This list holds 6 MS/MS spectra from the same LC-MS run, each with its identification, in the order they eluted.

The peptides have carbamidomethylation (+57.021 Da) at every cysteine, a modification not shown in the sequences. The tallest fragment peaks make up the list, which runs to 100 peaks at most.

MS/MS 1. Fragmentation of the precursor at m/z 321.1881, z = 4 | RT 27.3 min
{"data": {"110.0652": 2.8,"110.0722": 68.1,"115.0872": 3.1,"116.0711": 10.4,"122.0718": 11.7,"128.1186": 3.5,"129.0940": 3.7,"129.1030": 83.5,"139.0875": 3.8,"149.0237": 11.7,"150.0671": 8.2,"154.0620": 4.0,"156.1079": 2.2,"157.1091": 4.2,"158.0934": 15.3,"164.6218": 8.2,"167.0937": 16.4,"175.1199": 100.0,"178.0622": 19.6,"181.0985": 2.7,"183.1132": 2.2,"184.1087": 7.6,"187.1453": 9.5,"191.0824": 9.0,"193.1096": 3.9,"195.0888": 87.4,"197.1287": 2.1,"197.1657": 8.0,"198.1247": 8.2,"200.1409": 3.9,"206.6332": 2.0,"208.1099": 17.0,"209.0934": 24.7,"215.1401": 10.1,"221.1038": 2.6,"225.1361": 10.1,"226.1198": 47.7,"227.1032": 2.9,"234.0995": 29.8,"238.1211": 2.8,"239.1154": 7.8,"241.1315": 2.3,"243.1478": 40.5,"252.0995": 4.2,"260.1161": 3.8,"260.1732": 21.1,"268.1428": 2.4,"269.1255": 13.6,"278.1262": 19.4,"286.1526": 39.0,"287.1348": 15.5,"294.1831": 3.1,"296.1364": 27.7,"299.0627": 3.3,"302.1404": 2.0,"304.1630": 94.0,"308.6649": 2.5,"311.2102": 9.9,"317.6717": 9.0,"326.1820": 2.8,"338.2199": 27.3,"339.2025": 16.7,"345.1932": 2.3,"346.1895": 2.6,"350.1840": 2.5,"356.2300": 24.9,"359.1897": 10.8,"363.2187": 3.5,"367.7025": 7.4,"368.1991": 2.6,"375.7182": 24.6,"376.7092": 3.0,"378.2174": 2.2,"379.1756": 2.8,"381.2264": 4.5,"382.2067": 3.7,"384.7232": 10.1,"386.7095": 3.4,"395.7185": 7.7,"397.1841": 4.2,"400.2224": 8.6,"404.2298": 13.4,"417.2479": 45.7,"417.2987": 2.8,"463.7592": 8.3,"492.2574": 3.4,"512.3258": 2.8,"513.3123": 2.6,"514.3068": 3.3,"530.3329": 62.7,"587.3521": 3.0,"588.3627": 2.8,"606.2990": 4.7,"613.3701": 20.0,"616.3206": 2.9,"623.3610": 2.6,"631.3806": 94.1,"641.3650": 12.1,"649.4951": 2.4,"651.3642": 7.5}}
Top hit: KNITGHTLLER (0.99)
Labelled peaks: 110.0722: H immonium, 157.1091: y1-18, 158.0934: y1-17, 167.0937: internal GH-28, 175.1199: y1, 187.1453: internal IT-28, 195.0888: internal GH, 197.1287: internal IT-18, 215.1401: internal IT, 221.1038: internal HT-18, 225.1361: b2-18, 226.1198: b2-17, 239.1154: internal HT, 243.1478: b2, 278.1262: internal TGH-18, 286.1526: y2-18, 287.1348: y2-17, 296.1364: internal TGH, 304.1630: y2, 317.6717: b6-17^2+, 326.1820: b6^2+, 338.2199: b3-18, 339.2025: b3-17, 356.2300: b3, 367.7025: b7-18^2+, 368.1991: b7-17^2+, 375.7182: y6-18^2+, 376.7092: b7^2+, 384.7232: y6^2+, 397.1841: internal TGHT, 400.2224: y3-17, 404.2298: y7-18^2+, 417.2479: y3, 463.7592: y8^2+, 512.3258: y4-18, 513.3123: y4-17, 514.3068: b5, 530.3329: y4, 613.3701: y5-18, 631.3806: y5, 651.3642: b6

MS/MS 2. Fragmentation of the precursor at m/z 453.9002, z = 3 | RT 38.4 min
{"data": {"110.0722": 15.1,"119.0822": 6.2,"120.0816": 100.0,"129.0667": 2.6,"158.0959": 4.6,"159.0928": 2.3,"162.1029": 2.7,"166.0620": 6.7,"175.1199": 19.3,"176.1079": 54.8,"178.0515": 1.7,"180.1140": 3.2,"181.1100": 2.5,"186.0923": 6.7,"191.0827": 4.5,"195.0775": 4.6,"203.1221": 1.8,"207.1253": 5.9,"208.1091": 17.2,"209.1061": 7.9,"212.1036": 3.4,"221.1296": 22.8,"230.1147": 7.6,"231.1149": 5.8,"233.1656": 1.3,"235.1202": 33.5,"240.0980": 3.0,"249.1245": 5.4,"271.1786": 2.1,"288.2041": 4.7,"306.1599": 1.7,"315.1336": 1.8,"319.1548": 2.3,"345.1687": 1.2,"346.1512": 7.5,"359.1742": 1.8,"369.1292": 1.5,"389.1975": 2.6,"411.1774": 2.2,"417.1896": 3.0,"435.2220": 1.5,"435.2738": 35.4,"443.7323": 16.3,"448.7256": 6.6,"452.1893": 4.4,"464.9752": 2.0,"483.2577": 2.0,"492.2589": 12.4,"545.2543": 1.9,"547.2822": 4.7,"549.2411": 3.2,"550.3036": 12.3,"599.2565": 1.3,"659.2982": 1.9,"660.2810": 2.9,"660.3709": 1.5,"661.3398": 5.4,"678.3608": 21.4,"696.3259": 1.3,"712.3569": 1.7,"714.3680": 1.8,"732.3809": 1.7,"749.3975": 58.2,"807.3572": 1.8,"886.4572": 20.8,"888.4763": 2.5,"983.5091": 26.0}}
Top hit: FTQPHAQDFLR (0.99)
Labelled peaks: 110.0722: H immonium, 120.0816: F immonium, 175.1199: y1, 181.1100: internal HA-28, 207.1253: internal PH-28, 209.1061: internal HA, 212.1036: internal TQ-18, 221.1296: a2, 230.1147: internal TQ, 231.1149: b2-18, 235.1202: internal PH, 249.1245: b2, 271.1786: y2-17, 288.2041: y2, 306.1599: internal PHA, 315.1336: internal AQD, 359.1742: b3-18, 435.2220: y7-17^2+, 435.2738: y3, 443.7323: y7^2+, 452.1893: internal HAQD, 483.2577: y8-18^2+, 492.2589: y8^2+, 547.2822: y9-18^2+, 549.2411: internal PHAQD, 550.3036: y4, 661.3398: y5-17, 678.3608: y5, 749.3975: y6, 886.4572: y7, 983.5091: y8

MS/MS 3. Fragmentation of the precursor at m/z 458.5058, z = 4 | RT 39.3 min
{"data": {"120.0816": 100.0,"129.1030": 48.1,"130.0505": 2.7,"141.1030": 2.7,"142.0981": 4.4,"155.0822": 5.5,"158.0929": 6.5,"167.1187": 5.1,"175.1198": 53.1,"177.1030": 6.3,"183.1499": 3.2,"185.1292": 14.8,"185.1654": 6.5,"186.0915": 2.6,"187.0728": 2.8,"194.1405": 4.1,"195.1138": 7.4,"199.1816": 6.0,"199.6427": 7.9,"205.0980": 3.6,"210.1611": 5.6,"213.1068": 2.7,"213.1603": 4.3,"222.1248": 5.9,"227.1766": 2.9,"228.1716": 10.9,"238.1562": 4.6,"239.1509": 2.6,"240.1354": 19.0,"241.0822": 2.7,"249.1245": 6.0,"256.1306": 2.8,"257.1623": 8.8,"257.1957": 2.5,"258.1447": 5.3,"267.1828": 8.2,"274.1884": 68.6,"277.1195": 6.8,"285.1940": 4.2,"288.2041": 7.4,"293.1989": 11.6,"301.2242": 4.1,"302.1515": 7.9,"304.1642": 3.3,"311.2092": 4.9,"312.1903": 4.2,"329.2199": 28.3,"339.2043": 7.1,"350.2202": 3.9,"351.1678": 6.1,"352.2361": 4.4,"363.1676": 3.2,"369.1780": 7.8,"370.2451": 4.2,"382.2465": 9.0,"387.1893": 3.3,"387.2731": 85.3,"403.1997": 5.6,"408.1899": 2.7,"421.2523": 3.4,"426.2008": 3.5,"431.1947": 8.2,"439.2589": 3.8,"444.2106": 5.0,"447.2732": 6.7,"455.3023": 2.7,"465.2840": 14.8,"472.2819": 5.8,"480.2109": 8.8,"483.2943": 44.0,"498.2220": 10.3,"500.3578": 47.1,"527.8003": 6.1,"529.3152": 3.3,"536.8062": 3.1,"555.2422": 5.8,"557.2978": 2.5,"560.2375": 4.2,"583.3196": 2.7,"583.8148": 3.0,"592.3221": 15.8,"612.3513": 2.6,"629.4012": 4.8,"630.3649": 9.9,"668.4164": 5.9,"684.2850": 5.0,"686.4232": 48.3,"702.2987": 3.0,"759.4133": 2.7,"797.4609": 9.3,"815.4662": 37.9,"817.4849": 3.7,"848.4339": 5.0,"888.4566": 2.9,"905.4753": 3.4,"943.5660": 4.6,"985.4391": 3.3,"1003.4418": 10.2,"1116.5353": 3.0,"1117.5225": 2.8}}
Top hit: KVTPGFEEKEGELLVR (0.99)
Labelled peaks: 120.0816: F immonium, 155.0822: internal PG, 158.0929: y1-17, 175.1198: y1, 177.1030: internal GF-28, 185.1654: internal LV-28, 187.0728: internal EG, 194.1405: y3^2+, 199.1816: internal LL-28, 205.0980: internal GF, 210.1611: b2-18, 213.1603: internal LV, 227.1766: internal LL, 228.1716: b2, 240.1354: internal EK-18, 249.1245: internal FE-28, 256.1306: internal TPG, 257.1623: y2-17, 258.1447: internal EK, 274.1884: y2, 277.1195: internal FE, 301.2242: a3, 302.1515: internal PGF, 311.2092: b3-18, 312.1903: b3-17, 329.2199: b3, 369.1780: internal EEK-18, 370.2451: y3-17, 387.1893: internal EEK, 387.2731: y3, 403.1997: internal TPGF, 431.1947: internal PGFE, 444.2106: internal EKEG, 455.3023: a5, 465.2840: b5-18, 472.2819: y8^2+, 483.2943: b5, 500.3578: y4, 527.8003: y9-18^2+, 536.8062: y9^2+, 560.2375: internal PGFEE, 592.3221: y10-18^2+, 612.3513: b6-18, 629.4012: y5, 630.3649: b6, 668.4164: y6-18, 686.4232: y6, 759.4133: b7, 797.4609: y7-18, 815.4662: y7, 888.4566: b8, 943.5660: y8

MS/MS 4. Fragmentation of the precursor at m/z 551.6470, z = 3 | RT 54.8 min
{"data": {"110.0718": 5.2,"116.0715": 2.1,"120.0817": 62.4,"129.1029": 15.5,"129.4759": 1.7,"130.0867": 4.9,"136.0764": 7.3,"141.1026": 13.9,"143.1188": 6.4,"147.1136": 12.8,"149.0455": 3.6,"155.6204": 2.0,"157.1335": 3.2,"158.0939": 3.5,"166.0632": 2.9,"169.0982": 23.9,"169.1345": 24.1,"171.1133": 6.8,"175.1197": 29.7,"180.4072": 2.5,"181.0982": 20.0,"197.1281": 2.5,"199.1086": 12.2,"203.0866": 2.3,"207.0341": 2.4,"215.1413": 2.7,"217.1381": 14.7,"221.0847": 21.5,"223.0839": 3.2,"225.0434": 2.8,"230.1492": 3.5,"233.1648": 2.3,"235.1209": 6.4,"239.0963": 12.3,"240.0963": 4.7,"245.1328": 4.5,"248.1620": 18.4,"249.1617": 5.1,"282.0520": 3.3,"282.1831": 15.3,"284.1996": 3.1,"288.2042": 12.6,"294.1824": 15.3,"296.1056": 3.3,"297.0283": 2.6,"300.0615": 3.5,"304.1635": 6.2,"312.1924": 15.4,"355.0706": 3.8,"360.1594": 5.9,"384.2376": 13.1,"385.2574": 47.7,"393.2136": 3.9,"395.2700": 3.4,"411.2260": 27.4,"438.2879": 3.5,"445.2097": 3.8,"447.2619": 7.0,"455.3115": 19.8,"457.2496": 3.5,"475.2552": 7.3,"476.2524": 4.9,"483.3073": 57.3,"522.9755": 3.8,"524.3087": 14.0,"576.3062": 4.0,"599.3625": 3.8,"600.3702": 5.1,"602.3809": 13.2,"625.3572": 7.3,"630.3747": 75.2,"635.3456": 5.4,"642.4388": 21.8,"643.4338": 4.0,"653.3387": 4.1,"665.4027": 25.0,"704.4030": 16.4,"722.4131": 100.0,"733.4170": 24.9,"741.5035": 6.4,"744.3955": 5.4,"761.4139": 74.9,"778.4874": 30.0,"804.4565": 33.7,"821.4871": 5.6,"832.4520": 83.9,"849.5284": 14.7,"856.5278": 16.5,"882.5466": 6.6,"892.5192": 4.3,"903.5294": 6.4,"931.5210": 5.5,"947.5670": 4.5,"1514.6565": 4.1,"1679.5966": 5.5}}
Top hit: RINVFMAVPTIYTK (0.99)
Labelled peaks: 116.0715: y2-17^2+, 120.0817: F immonium, 129.1029: y1-18, 130.0867: y1-17, 136.0764: Y immonium, 143.1188: internal AV-28, 147.1136: y1, 169.1345: internal VP-28, 171.1133: internal AV, 181.0982: internal PT-18, 197.1281: internal VP, 199.1086: internal PT, 203.0866: internal MA, 215.1413: internal TI, 230.1492: y2-18, 248.1620: y2, 294.1824: internal PTI-18, 312.1924: internal PTI, 384.2376: b3, 393.2136: y3-18, 411.2260: y3, 455.3115: a4, 475.2552: internal PTIY, 483.3073: b4, 524.3087: y4, 576.3062: internal PTIYT, 602.3809: a5, 625.3572: y5, 630.3747: b5, 635.3456: y11^2+, 704.4030: y6-18, 722.4131: y6, 733.4170: a6, 744.3955: b6-17, 761.4139: b6, 804.4565: y7-17, 821.4871: y7, 832.4520: b7, 892.5192: y8, 903.5294: a8, 931.5210: b8

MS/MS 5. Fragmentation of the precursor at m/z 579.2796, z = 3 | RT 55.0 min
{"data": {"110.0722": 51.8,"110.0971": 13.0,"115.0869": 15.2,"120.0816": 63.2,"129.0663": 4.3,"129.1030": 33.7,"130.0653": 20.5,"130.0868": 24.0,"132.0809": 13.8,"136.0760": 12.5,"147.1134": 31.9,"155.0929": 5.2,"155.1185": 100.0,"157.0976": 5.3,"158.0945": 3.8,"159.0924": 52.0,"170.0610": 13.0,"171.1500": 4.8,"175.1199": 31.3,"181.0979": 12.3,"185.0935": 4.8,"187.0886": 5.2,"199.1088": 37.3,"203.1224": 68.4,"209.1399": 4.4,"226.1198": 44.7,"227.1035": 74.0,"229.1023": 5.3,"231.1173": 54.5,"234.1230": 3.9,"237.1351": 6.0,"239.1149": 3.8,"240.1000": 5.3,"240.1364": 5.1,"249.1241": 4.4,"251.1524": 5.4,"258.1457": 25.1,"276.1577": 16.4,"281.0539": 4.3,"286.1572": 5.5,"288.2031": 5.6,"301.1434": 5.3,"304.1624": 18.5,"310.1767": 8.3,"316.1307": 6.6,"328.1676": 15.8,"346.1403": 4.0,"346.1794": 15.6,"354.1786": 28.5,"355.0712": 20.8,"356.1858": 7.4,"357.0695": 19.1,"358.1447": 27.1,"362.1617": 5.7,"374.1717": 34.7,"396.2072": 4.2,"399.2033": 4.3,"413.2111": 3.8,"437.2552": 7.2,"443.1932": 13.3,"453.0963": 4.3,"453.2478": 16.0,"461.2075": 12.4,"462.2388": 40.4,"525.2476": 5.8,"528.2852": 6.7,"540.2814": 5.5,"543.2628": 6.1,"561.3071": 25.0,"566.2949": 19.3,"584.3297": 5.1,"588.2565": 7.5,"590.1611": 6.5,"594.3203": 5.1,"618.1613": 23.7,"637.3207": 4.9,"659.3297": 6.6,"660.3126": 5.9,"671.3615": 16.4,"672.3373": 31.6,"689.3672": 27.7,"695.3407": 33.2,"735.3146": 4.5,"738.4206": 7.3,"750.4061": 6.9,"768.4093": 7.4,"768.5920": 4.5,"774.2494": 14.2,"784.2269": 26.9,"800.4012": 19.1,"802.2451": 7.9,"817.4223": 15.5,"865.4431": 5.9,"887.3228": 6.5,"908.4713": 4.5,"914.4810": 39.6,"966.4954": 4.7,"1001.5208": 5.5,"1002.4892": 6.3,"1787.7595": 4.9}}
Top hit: VMMPEFSPQQVWEK (0.99)
Labelled peaks: 120.0816: F immonium, 129.1030: y1-18, 130.0868: y1-17, 147.1134: y1, 159.0924: W immonium, 203.1224: a2, 231.1173: b2, 258.1457: y2-18, 276.1577: y2, 354.1786: internal PQQ, 358.1447: internal MPE, 362.1617: b3, 374.1717: internal PEF, 453.2478: internal PQQV, 461.2075: internal PEFS, 462.2388: y3, 543.2628: internal QVWE, 561.3071: y4, 588.2565: b5, 671.3615: y5-18, 672.3373: y5-17, 689.3672: y5, 800.4012: y6-17, 817.4223: y6, 914.4810: y7, 1001.5208: y8

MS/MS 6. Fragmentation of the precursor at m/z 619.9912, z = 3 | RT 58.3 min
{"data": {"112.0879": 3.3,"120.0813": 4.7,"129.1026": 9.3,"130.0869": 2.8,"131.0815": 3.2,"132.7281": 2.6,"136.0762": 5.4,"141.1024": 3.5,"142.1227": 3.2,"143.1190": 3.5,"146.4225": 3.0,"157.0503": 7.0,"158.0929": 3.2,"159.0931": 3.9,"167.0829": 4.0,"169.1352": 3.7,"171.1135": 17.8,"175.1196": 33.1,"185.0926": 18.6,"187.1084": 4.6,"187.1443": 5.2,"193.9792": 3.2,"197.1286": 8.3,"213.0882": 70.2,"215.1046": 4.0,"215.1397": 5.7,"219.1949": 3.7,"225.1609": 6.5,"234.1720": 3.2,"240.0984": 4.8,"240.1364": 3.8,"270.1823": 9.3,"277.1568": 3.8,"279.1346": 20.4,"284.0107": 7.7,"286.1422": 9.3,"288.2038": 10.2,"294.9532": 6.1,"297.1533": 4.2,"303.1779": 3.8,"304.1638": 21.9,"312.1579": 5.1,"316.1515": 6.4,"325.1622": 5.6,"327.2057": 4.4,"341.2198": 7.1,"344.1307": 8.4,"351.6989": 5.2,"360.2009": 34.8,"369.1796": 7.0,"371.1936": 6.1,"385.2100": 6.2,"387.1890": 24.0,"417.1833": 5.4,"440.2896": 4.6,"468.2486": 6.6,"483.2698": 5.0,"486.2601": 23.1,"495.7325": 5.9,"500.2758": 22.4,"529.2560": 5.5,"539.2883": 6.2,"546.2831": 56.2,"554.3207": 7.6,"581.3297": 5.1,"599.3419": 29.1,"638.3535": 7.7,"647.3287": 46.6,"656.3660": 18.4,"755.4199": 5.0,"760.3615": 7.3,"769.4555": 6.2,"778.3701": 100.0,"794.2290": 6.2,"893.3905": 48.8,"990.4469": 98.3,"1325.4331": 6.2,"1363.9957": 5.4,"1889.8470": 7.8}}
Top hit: ITDVAVIGVPDMTWGQR (0.98)
Labelled peaks: 112.0879: R-17 immonium, 143.1190: internal VA-28, 158.0929: y1-17, 159.0931: W immonium, 171.1135: internal VA, 175.1196: y1, 185.0926: internal PD-28, 187.1084: internal DV-28, 187.1443: a2, 197.1286: b2-18, 213.0882: internal PD, 215.1046: internal DV, 215.1397: b2, 270.1823: internal VAV, 286.1422: internal DVA, 303.1779: y2, 312.1579: b3-18, 316.1515: internal TDV, 341.2198: internal AVIG, 344.1307: internal PDM, 360.2009: y3, 369.1796: internal GVPD, 385.2100: internal DVAV, 387.1890: internal TDVA, 495.7325: y8^2+, 500.2758: b5, 529.2560: y4-17, 546.2831: y4, 581.3297: b6-18, 599.3419: b6, 647.3287: y5, 760.3615: y6-18, 769.4555: b8, 778.3701: y6, 893.3905: y7, 990.4469: y8

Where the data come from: This one is from Homo sapiens. Fragmentation method: HCD.